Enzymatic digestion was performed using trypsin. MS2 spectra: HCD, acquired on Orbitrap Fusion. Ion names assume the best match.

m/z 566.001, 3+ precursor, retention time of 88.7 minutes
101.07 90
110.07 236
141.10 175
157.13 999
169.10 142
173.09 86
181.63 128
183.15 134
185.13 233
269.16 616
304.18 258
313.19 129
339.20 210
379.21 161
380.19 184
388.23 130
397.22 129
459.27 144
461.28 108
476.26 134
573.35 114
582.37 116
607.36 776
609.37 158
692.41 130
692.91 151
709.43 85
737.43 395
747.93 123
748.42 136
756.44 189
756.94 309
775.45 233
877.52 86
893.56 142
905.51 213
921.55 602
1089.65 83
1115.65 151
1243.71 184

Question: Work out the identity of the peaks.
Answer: y2 at 269.16 | y3 at 397.22 | y5 at 607.36 | y5^2 at 304.18 | y7 at 775.45 | y7^2 at 388.23 | y12^2 at 692.41 | y13^2 at 756.44 | b2 at 185.13 | b3 at 313.19 | b5 at 582.37 | b8 at 921.55 | b8^2 at 461.28 | b10 at 1089.65 | y3-18 at 379.21 | y3-17 at 380.19 | y13-17^2 at 747.93 | a2 at 157.13 | a8 at 893.56 | internal PA-28 at 141.10 | internal PA at 169.10 | internal PIQ at 339.20 | internal PIQH at 476.26 | immonium Q at 101.07 | immonium H at 110.07 | y12^2+i at 692.91 | y13-17^2+i at 748.42 | y13^2+i at 756.94

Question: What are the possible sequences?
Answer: AIQLRPLEPAPIQHL (confidence 99%)

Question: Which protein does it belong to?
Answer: 110 kDa U5 small nuclear ribonucleoprotein component CLO (CLO, Q9LNC5), residues 929 to 943 (shared; other genes: 8).

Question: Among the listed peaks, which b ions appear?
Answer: b2, b3, b5, b8 and b10.